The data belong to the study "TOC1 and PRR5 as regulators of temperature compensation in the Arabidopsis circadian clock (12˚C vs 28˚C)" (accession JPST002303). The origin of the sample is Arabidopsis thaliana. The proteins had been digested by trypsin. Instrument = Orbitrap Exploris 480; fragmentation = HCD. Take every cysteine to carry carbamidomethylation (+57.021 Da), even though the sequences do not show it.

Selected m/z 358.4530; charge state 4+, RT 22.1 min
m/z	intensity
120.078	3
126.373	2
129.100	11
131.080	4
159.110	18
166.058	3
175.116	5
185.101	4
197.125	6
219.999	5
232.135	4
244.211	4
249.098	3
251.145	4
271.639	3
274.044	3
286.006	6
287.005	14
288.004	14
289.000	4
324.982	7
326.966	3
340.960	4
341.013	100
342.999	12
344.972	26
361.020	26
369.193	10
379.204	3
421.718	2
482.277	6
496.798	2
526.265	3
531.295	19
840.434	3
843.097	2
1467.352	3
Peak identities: 175.116 -> y1 +R, 232.135 -> y2 +G, 369.193 -> y3 +H, 185.101 -> y3 2+, 482.277 -> y4 +I
Suggested sequence: LIHQVDDKIHGR (0.90)
Modified residues: none
Molecular formula: C62H103N21O18
Monoisotopic mass: 1429.7790 Da
Error: +2.7 ppm
Matched intensity: 8%
Backbone bonds with an ion: 4 of 11
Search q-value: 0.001
Precursor neutral mass: 1429.783 Da
Order taken from the database: L1-K8